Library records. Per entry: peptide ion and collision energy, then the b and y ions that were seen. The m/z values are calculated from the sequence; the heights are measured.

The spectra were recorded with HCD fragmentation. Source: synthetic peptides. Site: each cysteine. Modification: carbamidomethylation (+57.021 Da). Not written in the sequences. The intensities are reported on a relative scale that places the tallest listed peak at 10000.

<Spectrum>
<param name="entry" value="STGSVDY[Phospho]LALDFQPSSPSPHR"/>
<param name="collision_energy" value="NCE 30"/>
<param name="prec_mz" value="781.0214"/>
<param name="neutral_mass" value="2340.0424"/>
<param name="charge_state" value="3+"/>
<mass>175.119 189.087 297.161 333.140 340.677 409.231 432.720 496.263 547.236 593.315 627.797 680.347 719.857 767.379 776.399 864.432 903.350 955.428 974.387 992.491 1004.962 1076.989 1087.471 1139.559 1202.498 1254.586</mass>
<ab>500 700 200 300 200 400 2500 200 200 2400 300 1000 200 1000 400 10000 400 500 900 800 300 500 300 400 1300 400</ab>
<label>"y1+" "b2+" "y5++" "b4+" "y6++" "y3+" "y8++" "y4+" "b6+" "y5+" "y11++" "y6+" "y13++" "y7+" "y14++" "y8+" "b8+" "y16++" "b9+" "y9+" "y17++" "y19++" "b10+" "y10+" "b11+" "y11+"</label>
</Spectrum>

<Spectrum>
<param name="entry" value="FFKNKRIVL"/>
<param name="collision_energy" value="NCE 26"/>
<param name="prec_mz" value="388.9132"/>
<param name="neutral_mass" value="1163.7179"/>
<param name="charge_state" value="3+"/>
<mass>132.102 231.170 295.144 371.750 411.243 435.798 467.785 500.355 509.332 517.319 628.450 742.493</mass>
<ab>2100 200 300 400 500 4500 700 600 10000 3201 500 2300</ab>
<label>"y1+" "y2+" "b2+" "y6++" "b6++" "y7++" "b7++" "y4+" "y8++" "b8++" "y5+" "y6+"</label>
</Spectrum>

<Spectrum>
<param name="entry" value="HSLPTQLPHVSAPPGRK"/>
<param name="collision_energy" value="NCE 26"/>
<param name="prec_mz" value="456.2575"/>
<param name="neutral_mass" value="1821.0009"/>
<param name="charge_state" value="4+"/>
<mass>225.098 229.148 268.645 277.674 332.674 338.182 349.202 360.235 386.896 406.243 457.288 474.772 495.616 506.272 507.272 523.299 533.311 536.283 554.341 555.806 579.841 599.322 625.378 634.841 643.870 664.341 694.394 712.410 742.920 777.425 811.478 1045.590</mass>
<ab>1500 200 400 4299 200 2600 1300 1100 200 200 10000 1300 1400 900 200 6001 400 700 2400 800 1700 2000 400 5298 900 2200 600 1801 700 700 1100 200</ab>
<label>"b2+" "y4++" "b5++" "y5++" "b6++" "b3+" "y10+++" "y3+" "y11+++" "y8++" "y4+" "y9++" "y14+++" "b9++" "b15+++" "y10++" "y15+++" "b5+" "y5+" "b10++" "y11++" "b11++" "y6+" "b12++" "y12++" "b6+" "y13++" "y7+" "y14++" "b7+" "y8+" "y10+"</label>
</Spectrum>

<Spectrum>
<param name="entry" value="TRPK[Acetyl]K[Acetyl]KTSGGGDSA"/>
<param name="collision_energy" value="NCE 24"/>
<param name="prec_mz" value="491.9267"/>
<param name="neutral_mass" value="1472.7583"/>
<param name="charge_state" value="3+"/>
<mass>177.087 258.156 412.261 462.785 506.301 525.314 534.812 563.322 591.833 649.347 692.863 695.420 823.515</mass>
<ab>1801 900 100 200 200 400 300 500 1300 10000 4700 400 100</ab>
<label>"y2+" "b2+" "b6++" "b7++" "b8++" "b4+" "b9++" "b10++" "b11++" "b12++" "b13++" "b5+" "b6+"</label>
</Spectrum>

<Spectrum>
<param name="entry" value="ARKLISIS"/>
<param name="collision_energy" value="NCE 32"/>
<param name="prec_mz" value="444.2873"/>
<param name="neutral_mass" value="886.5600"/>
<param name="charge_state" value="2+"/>
<mass>106.050 219.134 228.146 235.166 291.708 335.224 356.240 391.766 469.325 582.409 669.441 782.525</mass>
<ab>2300 2700 800 400 1100 2900 1100 2200 3799 7598 10000 1000</ab>
<label>"y1+" "y2+" "b2+" "b4++" "b5++" "b6++" "b3+" "b7++" "b4+" "b5+" "b6+" "b7+"</label>
</Spectrum>

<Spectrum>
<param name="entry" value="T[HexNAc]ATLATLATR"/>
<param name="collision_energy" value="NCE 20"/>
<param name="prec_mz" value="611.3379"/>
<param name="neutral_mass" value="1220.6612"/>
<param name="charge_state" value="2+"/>
<mass>276.167 347.204 423.756 460.288 561.336 632.373 745.457 846.504</mass>
<ab>1100 2000 5000 1801 7402 10000 6201 8101</ab>
<label>"y2+" "y3+" "y8++" "y4+" "y5+" "y6+" "y7+" "y8+"</label>
</Spectrum>

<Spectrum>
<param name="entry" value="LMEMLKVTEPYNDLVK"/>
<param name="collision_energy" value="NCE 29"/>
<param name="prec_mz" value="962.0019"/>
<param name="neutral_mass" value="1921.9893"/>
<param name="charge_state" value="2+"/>
<mass>147.113 245.132 246.181 359.265 374.174 474.292 505.215 588.335 618.299 653.356 709.898 746.394 775.418 782.873 839.940 845.462 848.451 905.460 946.510 977.494 1075.553 1078.542 1177.610 1305.705 1418.789 1564.739 1678.872</mass>
<ab>2700 4299 2100 1700 9800 600 5801 900 2800 1801 1100 600 1200 1600 1801 5098 9302 1200 2100 3000 3401 9902 10000 5498 1300 600 400</ab>
<label>"y1+" "b2+" "y2+" "y3+" "b3+" "y4+" "b4+" "y5+" "b5+" "y11++" "y12++" "b6+" "y13++" "b13++" "y14++" "b7+" "y7+" "y15++" "b8+" "y8+" "b9+" "y9+" "y10+" "y11+" "y12+" "b13+" "y14+"</label>
</Spectrum>

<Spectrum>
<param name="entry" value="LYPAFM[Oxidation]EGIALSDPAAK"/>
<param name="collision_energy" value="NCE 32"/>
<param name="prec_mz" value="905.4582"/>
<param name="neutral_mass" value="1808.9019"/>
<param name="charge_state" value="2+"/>
<mass>147.113 218.150 277.155 289.187 374.207 386.240 445.245 501.267 588.299 683.340 701.383 767.385 772.420 848.916 885.504 925.412 942.525 1071.568 1218.604 1365.672 1436.709 1533.762</mass>
<ab>700 1500 1000 400 300 10000 100 700 1600 300 1400 3501 3101 200 600 100 2000 1500 700 500 300 400</ab>
<label>"y1+" "y2+" "b2+" "y3+" "b3+" "y4+" "b4+" "y5+" "y6+" "y13++" "y7+" "y15++" "y8+" "y16++" "y9+" "b8+" "y10+" "y11+" "y12+" "y13+" "y14+" "y15+"</label>
</Spectrum>